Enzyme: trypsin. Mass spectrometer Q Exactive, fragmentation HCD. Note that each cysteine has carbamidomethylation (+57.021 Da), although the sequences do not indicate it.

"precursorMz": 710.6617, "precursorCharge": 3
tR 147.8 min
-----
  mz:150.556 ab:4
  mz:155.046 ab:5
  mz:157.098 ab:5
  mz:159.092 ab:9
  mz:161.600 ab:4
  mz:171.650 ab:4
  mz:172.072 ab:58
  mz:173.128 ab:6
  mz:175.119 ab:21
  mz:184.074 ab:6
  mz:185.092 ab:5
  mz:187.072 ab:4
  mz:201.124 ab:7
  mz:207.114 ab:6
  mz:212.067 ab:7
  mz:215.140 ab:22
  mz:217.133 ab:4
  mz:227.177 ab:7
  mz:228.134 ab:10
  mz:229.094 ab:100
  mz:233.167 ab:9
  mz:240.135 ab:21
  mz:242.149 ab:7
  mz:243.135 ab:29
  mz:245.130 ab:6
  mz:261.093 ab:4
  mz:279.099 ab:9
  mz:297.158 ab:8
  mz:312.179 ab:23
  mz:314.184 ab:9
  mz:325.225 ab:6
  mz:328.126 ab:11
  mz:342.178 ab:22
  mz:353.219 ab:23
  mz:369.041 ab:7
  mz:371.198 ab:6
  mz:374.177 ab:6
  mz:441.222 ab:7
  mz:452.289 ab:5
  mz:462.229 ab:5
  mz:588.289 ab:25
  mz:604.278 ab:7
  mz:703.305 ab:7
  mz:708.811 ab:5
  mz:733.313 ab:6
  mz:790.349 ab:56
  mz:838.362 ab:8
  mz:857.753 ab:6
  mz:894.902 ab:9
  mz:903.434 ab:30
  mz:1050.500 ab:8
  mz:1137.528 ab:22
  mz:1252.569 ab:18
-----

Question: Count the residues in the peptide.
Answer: Residues: 18.

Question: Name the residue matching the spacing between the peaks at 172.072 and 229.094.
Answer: The peaks are 57.022 apart, matching glycine (G) with residue mass 57.021.

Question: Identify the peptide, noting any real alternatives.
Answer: NGGLLEMYDSFLSDFEHR (99%)

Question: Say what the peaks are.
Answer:
- 155.046: b2-NH3
- 172.072: b2
- 173.128: int(LS-CO)
- 175.119: y1
- 201.124: int(LS)
- 212.067: b3-NH3
- 215.140: int(LE-CO)
- 227.177: int(LL)
- 228.134: int(GGL)
- 229.094: b3
- 243.135: int(LE)
- 261.093: int(EM)
- 279.099: int(YD)
- 312.179: y2
- 314.184: a4
- 342.178: b4
- 374.177: int(LEM)
- 441.222: y3
- 588.289: y4
- 790.349: y6
- 838.362: y13++
- 894.902: y14++
- 903.434: y7
- 1050.500: y8
- 1137.528: y9
- 1252.569: y10

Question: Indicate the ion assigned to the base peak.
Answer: Identity of m/z 229.094: b3 - the first 3 residues (NGG), charge 1+.